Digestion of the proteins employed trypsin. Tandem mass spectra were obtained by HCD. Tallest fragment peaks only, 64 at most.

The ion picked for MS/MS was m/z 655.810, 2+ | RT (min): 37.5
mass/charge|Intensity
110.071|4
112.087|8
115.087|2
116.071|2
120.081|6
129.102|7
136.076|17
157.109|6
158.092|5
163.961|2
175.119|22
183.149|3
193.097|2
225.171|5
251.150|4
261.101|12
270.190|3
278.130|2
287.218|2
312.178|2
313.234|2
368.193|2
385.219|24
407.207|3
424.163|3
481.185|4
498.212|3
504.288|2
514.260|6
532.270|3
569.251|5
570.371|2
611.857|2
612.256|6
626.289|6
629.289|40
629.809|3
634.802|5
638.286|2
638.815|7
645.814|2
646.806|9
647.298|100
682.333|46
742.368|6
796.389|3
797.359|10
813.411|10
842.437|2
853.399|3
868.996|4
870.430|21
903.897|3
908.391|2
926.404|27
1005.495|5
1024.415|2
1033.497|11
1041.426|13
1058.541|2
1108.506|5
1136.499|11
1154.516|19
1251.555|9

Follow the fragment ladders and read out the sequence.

The precursor at m/z 655.810 with charge 2+ has a neutral mass of 1309.605 Da.

The y-ion series, read from the C-terminus, with a start of 19.018 (water plus a proton):
y1 175.119: +156.101 = R
y2 278.130: +103.011 = C
y4 498.212: +220.082 = a gap (could be G + Y, in either order)
y5 569.251: +71.039 = A
y6 682.333: +113.082 = L/I
y7 797.359: +115.026 = D
y8 926.404: +129.045 = E
y9 1041.426: +115.022 = D
y10 1154.516: +113.090 = L/I
Taking the last y ion from MH+ leaves 156.10 = R

Take a proton (1.007) as the start and read the b series from the N-terminus:
b2 270.190: +269.183 = a gap (could be L/I + R, in either order)
b3 385.219: +115.029 = D
b4 514.260: +129.041 = E
b5 629.289: +115.029 = D
b6 742.368: +113.079 = L/I
b7 813.411: +71.043 = A
b8 870.430: +57.019 = G
b9 1033.497: +163.067 = Y
b10 1136.499: +103.002 = C
Delta mass, final b ion to full peptide (MH+ minus water): 156.10 = R

The spectrum matches RLDEDLAGYCR, whose calculated mass is 1309.608 Da. Telling L from I takes more than these masses.

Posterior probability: 99%
Explained peaks: 112.087 -> Imm-R-17, 136.076 -> Imm-Y, 157.109 -> y1-18, 158.092 -> y1-17, 175.119 -> y1, 261.101 -> y2-17, 270.190 -> b2, 278.130 -> y2, 368.193 -> b3-17, 385.219 -> b3, 407.207 -> b7(2+), 424.163 -> y3-17, 481.185 -> y4-17, 498.212 -> y4, 514.260 -> b4, 569.251 -> y5, 612.256 -> b5-17, 629.289 -> b5, 646.806 -> parent-18(2+), 647.298 -> parent-17(2+), 682.333 -> y6, 742.368 -> b6, 796.389 -> b7-17, 797.359 -> y7, 813.411 -> b7, 842.437 -> a8, 853.399 -> b8-17, 870.430 -> b8, 908.391 -> y8-18, 926.404 -> y8, 1005.495 -> a9, 1033.497 -> b9, 1041.426 -> y9, 1108.506 -> a10, 1136.499 -> b10, 1154.516 -> y10